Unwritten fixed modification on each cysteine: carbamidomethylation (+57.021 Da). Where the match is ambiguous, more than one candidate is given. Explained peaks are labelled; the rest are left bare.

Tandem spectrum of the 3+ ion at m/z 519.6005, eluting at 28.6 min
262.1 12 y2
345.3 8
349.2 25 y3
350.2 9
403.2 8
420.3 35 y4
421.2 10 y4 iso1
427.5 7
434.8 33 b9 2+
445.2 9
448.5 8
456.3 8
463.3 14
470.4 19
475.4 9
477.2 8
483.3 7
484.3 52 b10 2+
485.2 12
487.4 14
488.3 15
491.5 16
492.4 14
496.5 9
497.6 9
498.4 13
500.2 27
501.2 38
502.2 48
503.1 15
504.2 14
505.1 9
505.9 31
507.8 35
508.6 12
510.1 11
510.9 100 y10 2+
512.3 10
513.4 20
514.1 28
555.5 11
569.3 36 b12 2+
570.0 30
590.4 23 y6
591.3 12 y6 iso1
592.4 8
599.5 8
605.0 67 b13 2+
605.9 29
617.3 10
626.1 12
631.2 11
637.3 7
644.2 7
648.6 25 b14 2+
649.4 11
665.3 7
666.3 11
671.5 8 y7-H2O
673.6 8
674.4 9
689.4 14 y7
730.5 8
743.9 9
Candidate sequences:
  GDHVAGM[+15.9949]LAVAVASSR: 0.90
Intensity explained: 39%; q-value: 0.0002; Measured neutral mass: 1555.780 Da; Cleavage: one end was not made by the enzyme

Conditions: Conditions of this sample: run type: standard; material: synthetic tryptic peptide pool. Mass spectrometer Orbitrap Fusion ETD, fragmentation CID. Fragment tolerance: 0.5 m/z. The peptides are synthetic standards.